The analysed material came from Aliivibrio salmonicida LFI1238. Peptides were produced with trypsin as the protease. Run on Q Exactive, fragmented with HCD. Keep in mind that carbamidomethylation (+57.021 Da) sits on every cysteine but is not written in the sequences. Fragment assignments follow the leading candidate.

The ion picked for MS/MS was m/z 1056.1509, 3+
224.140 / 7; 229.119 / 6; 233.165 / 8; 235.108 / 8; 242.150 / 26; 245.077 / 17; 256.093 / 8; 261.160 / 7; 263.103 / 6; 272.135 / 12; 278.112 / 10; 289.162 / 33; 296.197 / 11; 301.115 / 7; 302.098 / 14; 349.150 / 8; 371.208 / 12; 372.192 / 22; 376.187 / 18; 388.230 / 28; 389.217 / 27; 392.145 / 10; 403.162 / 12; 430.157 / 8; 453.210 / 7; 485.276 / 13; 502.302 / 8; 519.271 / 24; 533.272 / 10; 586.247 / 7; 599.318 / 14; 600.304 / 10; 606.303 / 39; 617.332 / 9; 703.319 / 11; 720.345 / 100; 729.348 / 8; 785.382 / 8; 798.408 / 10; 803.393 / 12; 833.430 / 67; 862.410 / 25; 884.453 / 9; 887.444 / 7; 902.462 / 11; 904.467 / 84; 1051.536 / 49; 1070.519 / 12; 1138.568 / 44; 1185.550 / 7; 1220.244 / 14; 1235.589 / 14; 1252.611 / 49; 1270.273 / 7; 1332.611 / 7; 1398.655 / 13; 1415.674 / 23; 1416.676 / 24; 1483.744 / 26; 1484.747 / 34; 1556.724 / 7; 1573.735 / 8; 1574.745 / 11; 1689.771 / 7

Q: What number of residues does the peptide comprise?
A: The peptide is 28 residues long.

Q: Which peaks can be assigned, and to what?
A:
289.162  y2
388.230  y3
519.271  y4
606.303  y5
720.345  y6
833.430  y7
904.467  y8
1051.536  y9
1138.568  y10
1252.611  y11
1415.674  y12
1573.735  y14
242.150  b2
389.217  b3
502.302  b4
617.332  b5
803.393  b7
902.462  b8
272.135  y2-NH3
703.319  y6-NH3
887.444  y8-NH3
1235.589  y11-NH3
1398.655  y12-NH3
1556.724  y14-NH3
224.140  b2-H2O
371.208  b3-H2O
372.192  b3-NH3
485.276  b4-NH3
599.318  b5-H2O
600.304  b5-NH3
729.348  b6-NH3
785.382  b7-H2O
884.453  b8-H2O
1070.519  b10-NH3
1185.550  b11-NH3
229.119  int. LD
233.165  int. IF-CO
235.108  int. SF
245.077  int. DE
261.160  int. IF
263.103  int. FD
278.112  int. YN
301.115  int. NAD
302.098  int. DEG
349.150  int. NSF
376.187  int. FLD
392.145  int. DEF
430.157  int. NADE
1416.676  y12 iso1
1574.745  y14 iso1

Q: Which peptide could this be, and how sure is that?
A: QIFLDEGVNADEFDGTYNSFAINSMVNR (99%)

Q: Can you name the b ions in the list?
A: b2, b3, b4, b5, b7 and b8.

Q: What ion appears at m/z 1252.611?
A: The ion y11 gives the peak at m/z 1252.611; it corresponds to the last 11 residues (NSFAINSMVNR), charge 1+.

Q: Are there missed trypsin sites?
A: It has none.